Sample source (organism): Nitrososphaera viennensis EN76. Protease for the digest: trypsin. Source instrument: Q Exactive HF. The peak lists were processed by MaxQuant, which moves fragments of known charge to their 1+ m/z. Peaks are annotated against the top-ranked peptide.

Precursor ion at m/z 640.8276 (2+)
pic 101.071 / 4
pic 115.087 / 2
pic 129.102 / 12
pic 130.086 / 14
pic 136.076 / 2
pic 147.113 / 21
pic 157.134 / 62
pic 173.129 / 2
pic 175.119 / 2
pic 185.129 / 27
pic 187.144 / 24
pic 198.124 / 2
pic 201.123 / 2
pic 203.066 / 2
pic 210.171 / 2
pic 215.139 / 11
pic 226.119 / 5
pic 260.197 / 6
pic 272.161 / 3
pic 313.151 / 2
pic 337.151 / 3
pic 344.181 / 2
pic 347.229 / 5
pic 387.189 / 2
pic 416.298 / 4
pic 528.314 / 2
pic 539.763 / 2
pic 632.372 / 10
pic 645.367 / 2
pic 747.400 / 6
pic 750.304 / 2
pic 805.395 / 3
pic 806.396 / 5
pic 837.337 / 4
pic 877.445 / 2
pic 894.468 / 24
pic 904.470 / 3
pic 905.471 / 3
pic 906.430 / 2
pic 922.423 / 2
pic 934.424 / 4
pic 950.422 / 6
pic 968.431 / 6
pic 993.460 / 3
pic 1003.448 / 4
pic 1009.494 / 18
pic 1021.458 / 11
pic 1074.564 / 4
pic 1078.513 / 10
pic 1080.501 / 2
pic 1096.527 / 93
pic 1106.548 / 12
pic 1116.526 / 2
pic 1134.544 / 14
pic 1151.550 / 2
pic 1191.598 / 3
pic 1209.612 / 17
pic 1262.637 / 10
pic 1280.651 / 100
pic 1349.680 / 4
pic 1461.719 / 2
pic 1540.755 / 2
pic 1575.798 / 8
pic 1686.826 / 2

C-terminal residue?
The residue is lysine (K).

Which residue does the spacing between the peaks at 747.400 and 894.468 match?
The peaks are 147.068 apart, matching phenylalanine (F) with residue mass 147.068.

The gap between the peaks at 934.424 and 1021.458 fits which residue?
The spacing of 87.034 matches serine (S), whose residue mass is 87.032.

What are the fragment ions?
y_1 +K at 147.113 | y_2 +L at 260.197 | y_3 +S at 347.229 | y_5 +RE at 632.372 | y_6 +D at 747.400 | y_7 +F at 894.468 | y_8 +D at 1009.494 | y_9 +S at 1096.527 | y_10 +L at 1209.612 | b_2 +AL at 185.129 | b_3 +S at 272.161 | b_4 +D at 387.189 | b_8 at 934.424 | b_9 +S at 1021.458 | b_10 +L at 1134.544 | y_1-18 at 129.102 | y_1-17 at 130.086 | y_7-17 at 877.445 | y_9-18 at 1078.513 | y_9-18(2+) at 539.763 | y_10-18 at 1191.598 | b_9-18 at 1003.448 | b_10-18 at 1116.526 | a_2 at 157.134 | a_8 at 906.430 | a_9 at 993.460 | a_10 at 1106.548 | precursor at 1280.651 | int LS-28 at 173.129 | int LS at 201.123 | int SD at 203.066

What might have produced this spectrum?
ALSDFDRESLK, probability 0.99

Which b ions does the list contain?
b2, b3, b4, b8, b9 and b10.